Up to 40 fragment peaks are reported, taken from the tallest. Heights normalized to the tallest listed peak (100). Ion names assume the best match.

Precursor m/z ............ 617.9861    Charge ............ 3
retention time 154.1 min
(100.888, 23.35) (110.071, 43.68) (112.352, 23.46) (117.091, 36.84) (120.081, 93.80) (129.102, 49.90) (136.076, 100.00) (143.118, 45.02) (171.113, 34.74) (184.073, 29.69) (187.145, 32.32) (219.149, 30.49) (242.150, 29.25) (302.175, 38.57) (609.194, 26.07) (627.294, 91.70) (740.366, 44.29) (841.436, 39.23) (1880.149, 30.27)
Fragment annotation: [(120.081, "Imm-F"), (136.076, "Imm-Y"), (143.118, "a2+"), (171.113, "b2+"), (242.150, "b3+"), (627.294, "y5+")]
Hits:
#1 GLAFFVGYGVTLSMAYR - 90%
Formula: C88H130N20O22S; Monoisotopic mass: 1850.9389 Da; Error: -1.3 ppm; Share of listed intensity explained: 47%; Cleavages seen: 3 of 16; Protein match: Microsomal glutathione S-transferase 1 (Mgst1, Q91VS7); Residues: 131-147; Residues whose order the peaks leave open: G1-L2, F4-L12, S13-R17

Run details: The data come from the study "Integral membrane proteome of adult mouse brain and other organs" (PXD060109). This one is from Mus musculus. Conditions of this sample: genotype: wild type; material: bladder; extract: integral membrane fraction (carbonate-extracted); time: adult. Peptides were produced with trypsin as the protease.